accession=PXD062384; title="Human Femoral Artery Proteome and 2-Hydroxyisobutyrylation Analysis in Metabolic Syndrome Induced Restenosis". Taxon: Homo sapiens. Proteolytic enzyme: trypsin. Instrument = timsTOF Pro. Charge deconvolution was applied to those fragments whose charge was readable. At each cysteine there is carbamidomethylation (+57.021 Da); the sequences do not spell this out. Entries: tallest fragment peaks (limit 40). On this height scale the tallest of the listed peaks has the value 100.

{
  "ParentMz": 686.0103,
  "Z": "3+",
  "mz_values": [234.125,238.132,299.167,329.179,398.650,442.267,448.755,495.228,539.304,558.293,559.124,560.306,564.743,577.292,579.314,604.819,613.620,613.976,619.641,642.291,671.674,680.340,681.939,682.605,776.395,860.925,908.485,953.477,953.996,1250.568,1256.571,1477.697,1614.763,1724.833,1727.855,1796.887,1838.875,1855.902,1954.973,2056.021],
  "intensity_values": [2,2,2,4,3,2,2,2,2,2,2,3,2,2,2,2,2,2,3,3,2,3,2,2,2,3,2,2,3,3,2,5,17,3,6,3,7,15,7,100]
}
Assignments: p (2056.021) | y14 (1614.763) | y16 (1855.902) | y17 (1954.973) | y16-17 (1838.875) | y15 (1727.855) | y13 (1477.697) | p-17^3 (680.340) | y5 (560.306) | b15 (1724.833) | b8 (908.485) | b11^2 (604.819) | b4 (442.267)
Leading candidate: TVQIHDITGKDCQDIANK
Chance of being right: 99%
Mods: only the fixed ones
Elemental formula: C85H142N26O31S
Precursor mass error: +1.7 ppm
Explained intensity: 74%
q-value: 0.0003
Source protein: Fibrinogen gamma chain (FGG, P02679)
Residues: 168-185
Protein's organism: Homo sapiens
Precursor neutral mass: 2055.009 Da
Residues whose order the peaks leave open: D6-T8, G9-D11, C12-Q13, D14-I15, A16-K18